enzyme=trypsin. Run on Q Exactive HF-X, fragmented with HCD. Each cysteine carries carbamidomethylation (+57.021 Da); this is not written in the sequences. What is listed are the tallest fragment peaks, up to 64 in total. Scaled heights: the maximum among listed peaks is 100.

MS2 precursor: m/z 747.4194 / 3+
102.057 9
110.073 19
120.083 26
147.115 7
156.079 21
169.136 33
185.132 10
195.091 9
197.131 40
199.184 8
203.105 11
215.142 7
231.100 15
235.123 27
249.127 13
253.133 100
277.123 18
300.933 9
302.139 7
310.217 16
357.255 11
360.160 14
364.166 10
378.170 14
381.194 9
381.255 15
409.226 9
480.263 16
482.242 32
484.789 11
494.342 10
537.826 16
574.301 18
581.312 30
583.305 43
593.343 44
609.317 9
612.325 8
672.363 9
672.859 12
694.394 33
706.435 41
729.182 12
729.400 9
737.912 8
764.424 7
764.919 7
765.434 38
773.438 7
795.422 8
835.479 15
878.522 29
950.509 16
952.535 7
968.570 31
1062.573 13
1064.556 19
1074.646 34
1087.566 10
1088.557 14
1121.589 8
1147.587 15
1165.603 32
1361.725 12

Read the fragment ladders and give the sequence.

The precursor at m/z 747.4194 with charge 3+ has a neutral mass of 2239.236 Da.

We read the y series from the C-terminus, starting from water plus a proton (19.018):
y1 156.079: +137.061 = H
y2 253.133: +97.054 = P
y3 381.194: +128.061 = Q
y4 482.242: +101.048 = T
y5 581.312: +99.070 = V
y6 694.394: +113.082 = L/I
y7 765.434: +71.040 = A
y8 878.522: +113.088 = L/I
y10 1074.646: +196.124 = tentatively P + V, order unknown
Remainder from the last y ion to MH+: 1165.60 = an unread stretch

b-ion series, N-terminus onward, starting at 1.007 (a proton):
b2 195.091: +194.084 = tentatively G + H, order unknown
b4 409.226: +214.135 = tentatively L/I + T, order unknown
b5 480.263: +71.037 = A
b6 593.343: +113.080 = L/I
b7 706.435: +113.092 = L/I
b8 835.479: +129.044 = E
b9 950.509: +115.030 = D

Joining the ladders at b 950.509 and y 1074.646: 216.10 = an unread stretch

What the steps support is [gap 194.084][gap 214.135]ALLED[gap 216.10][gap 196.124]LALVTQPH; they leave the rest open. Any L could be I.

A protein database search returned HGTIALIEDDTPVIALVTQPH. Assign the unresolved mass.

194.084 Da is HG, whose residues add up to 194.080.
214.135 Da is TI, whose residues add up to 214.132.
216.10 Da is DT, whose residues add up to 216.075.
196.124 Da is PV, whose residues add up to 196.121.
The whole peptide comes to 2239.185 Da, against 2239.236 measured.

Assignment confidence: 90%
Assigned peaks: 156.079: y_1+; 253.133: y_2+; 381.194: y_3+; 482.242: y_4+; 581.312: y_5+; 694.394: y_6+; 765.434: y_7+; 878.522: y_8+; 1074.646: y_10+; 537.826: y_10++; 195.091: b_2+; 409.226: b_4+; 480.263: b_5+; 593.343: b_6+; 706.435: b_7+; 835.479: b_8+; 950.509: b_9+; 235.123: y_2-H2O+; 364.166: y_3-NH3+; 672.859: b_13-H2O++; 729.400: b_14-H2O++; 764.919: b_15-H2O++; 169.136: internal-PV-CO; 185.132: internal-IA; 197.131: internal-PV; 215.142: internal-TI; 310.217: internal-PVI; 381.255: internal-PVIA; 494.342: internal-PVIAL; 102.057: imm. E; 110.073: imm. H